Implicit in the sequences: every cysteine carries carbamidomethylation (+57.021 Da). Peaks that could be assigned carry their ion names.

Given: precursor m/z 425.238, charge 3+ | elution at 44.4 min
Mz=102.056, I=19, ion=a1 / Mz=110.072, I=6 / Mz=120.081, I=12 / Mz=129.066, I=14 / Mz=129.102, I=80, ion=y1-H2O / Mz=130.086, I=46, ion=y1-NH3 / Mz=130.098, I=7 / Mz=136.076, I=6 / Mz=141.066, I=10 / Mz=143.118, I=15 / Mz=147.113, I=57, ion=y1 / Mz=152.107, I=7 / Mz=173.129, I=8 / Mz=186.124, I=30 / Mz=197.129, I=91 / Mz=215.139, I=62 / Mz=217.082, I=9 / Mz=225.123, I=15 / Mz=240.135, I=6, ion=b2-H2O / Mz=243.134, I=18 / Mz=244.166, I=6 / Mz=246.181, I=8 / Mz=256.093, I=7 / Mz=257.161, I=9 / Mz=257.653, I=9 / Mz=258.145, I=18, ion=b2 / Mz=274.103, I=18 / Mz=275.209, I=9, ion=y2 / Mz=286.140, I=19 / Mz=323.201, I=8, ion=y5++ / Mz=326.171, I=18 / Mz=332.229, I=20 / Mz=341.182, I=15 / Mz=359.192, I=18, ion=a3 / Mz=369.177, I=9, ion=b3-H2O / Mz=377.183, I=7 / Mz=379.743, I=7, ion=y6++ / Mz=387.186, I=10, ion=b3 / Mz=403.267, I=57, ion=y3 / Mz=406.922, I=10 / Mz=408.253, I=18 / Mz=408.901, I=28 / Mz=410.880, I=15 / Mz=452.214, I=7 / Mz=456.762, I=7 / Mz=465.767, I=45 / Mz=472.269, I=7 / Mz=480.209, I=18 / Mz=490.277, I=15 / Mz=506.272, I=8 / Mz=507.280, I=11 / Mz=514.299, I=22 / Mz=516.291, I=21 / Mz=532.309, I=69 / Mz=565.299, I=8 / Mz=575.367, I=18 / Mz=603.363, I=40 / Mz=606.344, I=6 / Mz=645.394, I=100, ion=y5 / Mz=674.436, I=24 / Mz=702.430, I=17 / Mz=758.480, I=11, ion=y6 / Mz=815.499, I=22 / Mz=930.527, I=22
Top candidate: EKEELELQKK, fair or EKEELLEQKK, speculative
The order of two neighbouring residues is in doubt.

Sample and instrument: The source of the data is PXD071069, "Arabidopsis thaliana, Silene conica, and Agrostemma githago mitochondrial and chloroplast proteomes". Conditions of this sample: organism: Arabidopsis thaliana; strain: Col-0; material: purified chloroplasts from rosette leaves; time: about 9 weeks after sowing; medium: potting mix, short day (10 h light); extract: PreOmics iST lysis, S-trap tryptic digest. Peptides were generated by digestion with trypsin. Recorded with HCD fragmentation (instrument: Q Exactive HF).